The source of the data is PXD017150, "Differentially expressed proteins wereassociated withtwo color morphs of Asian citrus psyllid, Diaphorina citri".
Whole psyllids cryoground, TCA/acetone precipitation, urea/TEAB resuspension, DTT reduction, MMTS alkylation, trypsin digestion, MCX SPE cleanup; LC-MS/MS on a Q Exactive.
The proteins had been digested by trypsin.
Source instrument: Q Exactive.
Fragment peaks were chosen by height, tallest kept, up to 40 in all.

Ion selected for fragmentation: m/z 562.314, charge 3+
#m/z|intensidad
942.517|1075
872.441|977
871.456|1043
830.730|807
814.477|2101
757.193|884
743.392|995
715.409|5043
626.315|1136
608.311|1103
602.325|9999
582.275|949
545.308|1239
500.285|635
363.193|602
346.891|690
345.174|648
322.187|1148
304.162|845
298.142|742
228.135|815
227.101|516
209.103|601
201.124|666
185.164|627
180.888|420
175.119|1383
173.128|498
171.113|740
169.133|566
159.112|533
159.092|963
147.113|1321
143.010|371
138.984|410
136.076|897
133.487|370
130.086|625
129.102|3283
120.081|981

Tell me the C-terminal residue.
Arginine, symbol R.

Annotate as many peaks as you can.
y1 = 175.119, y2 = 304.162, y4 = 545.308, y5 = 602.325, y6 = 715.409, y7 = 814.477, b7 = 743.392, b8 = 871.456, b6-H2O = 626.315, b7-H2O++ = 363.193, internal IG = 171.113, internal LS-CO = 173.128, internal LS = 201.124, internal VQ = 228.135

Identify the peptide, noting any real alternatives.
EKADLSVQVIGLQER
Probability correct: 0.98

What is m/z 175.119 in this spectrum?
The peak at m/z 175.119 is assigned to y1, which represents the last residue (R), charge 1+.